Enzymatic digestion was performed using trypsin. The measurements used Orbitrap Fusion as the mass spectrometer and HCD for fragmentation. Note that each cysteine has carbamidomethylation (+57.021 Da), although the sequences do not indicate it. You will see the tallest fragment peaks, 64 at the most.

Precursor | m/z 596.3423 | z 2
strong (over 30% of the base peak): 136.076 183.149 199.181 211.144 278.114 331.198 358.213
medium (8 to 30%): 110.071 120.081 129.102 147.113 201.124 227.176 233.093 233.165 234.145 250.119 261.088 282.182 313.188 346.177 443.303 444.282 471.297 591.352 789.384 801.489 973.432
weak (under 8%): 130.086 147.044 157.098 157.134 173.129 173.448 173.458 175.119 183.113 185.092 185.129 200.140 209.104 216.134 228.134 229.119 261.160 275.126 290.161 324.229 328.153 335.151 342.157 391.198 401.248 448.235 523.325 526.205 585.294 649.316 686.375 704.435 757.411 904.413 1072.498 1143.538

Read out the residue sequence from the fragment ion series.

The precursor ion at m/z 596.3423 carries charge 2+, so its neutral mass is 1190.670 Da.

We read the y series from the C-terminus, starting from water plus a proton (19.018):
y1 147.113: +128.095 = K
y2 234.145: +87.032 = S
y3 331.198: +97.053 = P
y4 444.282: +113.084 = L/I
y5 591.352: +147.070 = F
y6 704.435: +113.083 = L/I
y7 801.489: +97.054 = P
From the last y ion to the whole peptide (MH+): 390.19 = a gap, not read here

b series | from N-terminus | start H+ (1.007):
b2 278.114: +277.107 = maybe N + Y; order not shown
b3 391.198: +113.084 = L/I

Putting the steps together: <277.107>LPLFLPSK. This is not a full sequence. L = Leu or Ile.

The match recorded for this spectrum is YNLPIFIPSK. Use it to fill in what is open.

YN weighs 277.106, for the gap of 277.107.
Whole peptide: calculated 1190.670 Da, measured 1190.670.

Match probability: 0.99
Peak assignments:
120.08,F immonium
129.10,y1-H2O
130.09,y1-NH3
136.08,Y immonium
147.11,y1
157.10,int PS-CO
183.15,int LP-CO
185.09,int PS
200.14,int NL-CO
211.14,int LP
216.13,y2-H2O
228.13,int NL
233.17,int IF-CO
234.15,y2
250.12,a2
261.09,b2-NH3
261.16,int IF
278.11,b2
313.19,y3-H2O
324.23,int LPI
331.20,y3
358.21,int PIF
391.20,b3
401.25,y7++
444.28,y4
471.30,int LPIF
591.35,y5
704.44,y6
801.49,y7